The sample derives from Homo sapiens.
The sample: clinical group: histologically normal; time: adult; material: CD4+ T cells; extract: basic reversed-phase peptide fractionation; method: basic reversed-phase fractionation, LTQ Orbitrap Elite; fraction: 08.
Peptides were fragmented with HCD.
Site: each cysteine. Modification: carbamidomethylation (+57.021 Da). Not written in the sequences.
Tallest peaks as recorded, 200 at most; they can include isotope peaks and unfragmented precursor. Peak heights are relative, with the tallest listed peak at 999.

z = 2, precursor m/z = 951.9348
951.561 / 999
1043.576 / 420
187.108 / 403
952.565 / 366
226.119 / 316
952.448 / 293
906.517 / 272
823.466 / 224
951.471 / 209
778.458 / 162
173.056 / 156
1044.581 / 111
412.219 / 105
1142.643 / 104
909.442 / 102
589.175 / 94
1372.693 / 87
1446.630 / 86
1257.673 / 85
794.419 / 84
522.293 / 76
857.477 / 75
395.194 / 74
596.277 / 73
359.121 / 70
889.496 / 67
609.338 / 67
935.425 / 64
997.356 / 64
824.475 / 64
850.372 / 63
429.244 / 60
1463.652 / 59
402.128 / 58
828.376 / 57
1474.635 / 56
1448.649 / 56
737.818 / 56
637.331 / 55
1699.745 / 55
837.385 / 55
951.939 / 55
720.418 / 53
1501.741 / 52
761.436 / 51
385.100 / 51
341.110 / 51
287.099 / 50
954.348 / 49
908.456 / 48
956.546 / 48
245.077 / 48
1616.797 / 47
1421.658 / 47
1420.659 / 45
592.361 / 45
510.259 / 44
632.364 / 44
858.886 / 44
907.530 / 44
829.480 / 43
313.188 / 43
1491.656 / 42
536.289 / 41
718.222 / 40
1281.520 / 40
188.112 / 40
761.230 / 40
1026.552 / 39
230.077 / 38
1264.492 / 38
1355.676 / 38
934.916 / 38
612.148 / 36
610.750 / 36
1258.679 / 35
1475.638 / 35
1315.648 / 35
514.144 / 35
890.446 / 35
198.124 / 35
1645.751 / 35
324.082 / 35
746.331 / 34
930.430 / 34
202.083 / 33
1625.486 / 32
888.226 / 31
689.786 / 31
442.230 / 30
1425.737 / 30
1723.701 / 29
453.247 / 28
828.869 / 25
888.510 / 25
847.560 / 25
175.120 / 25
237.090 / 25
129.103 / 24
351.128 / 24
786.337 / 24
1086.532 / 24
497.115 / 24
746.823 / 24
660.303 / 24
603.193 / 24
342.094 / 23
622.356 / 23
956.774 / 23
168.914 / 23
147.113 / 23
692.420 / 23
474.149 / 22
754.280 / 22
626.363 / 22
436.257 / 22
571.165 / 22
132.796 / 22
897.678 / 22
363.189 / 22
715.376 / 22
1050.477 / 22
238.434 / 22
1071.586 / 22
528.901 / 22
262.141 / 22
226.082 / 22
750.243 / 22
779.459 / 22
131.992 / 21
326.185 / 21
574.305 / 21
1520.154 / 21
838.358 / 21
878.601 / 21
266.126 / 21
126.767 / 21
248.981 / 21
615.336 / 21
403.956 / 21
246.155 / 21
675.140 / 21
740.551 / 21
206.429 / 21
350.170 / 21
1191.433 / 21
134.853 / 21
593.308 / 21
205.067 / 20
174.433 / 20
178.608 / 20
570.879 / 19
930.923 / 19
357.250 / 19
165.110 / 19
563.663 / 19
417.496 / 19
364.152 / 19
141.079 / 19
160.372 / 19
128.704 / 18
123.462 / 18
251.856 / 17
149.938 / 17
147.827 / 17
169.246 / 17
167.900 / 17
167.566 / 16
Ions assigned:
y(2)+ +PA 187.108
y(4)+ +PQ 412.219
y(6)+ +PL 622.356
y(7)+ +R 778.458
y(8)+ +Q 906.517
y(9)+ +H 1043.576
y(9)++ 522.293
y(10)+ +V 1142.643
y(11)+ +D 1257.673
y(12)+ +D 1372.693
y(13)+ +E 1501.741
b(1)+ +(carb)-E 173.056
b(2)+ +N 287.099
b(3)+ +D 402.128
b(6)+ +EDD 761.230
b(8)+ +VH 997.356
b(10)+ +QR 1281.520
b(11)++ +P 689.786
b(12)+ +L 1491.656
b(12)++ 746.331
b(14)++ +PQ 858.886
y(4)-NH3+ 395.194
y(7)-NH3+ 761.436
y(8)-NH3+ 889.496
y(9)-NH3+ 1026.552
y(12)-NH3+ 1355.676
b(3)-NH3+ 385.100
b(4)-NH3+ 514.144
b(10)-NH3+ 1264.492
b(12)-NH3+ 1474.635
b(12)-NH3++ 737.818
b(13)-NH3++ 786.337
b(14)-NH3+ 1699.745
b(14)-NH3++ 850.372
a(12)+ 1463.652
precursor++ 951.939
PQ-CO internal 198.124
ND-CO internal 202.083
PQ internal 226.119
ND internal 230.077
DE internal 245.077
HQ internal 266.126
NDE-H2O internal 341.110
NDE internal 359.121
PLPQ internal 436.257
NDED internal 474.149
y(2)+ M+1 188.112
y(7)+ M+1 779.459
y(9)+ M+1 1044.581
y(11)+ M+1 1258.679
b(12)-NH3+ M+1 1475.638
Top hit: (carb)-ENDEDDVHQRPLPQPA - near certain, 99%
PTMs: carbamylation on the N-terminus
Formula: C78H119N25O31
Monoisotopic mass: 1901.8504 Da
Matched intensity: 41%
Bonds covered: 13 of 15
Protein's organism: Homo sapiens
Precursor neutral mass: 1901.855 Da
Order taken from the database: P13-Q14, P15-A16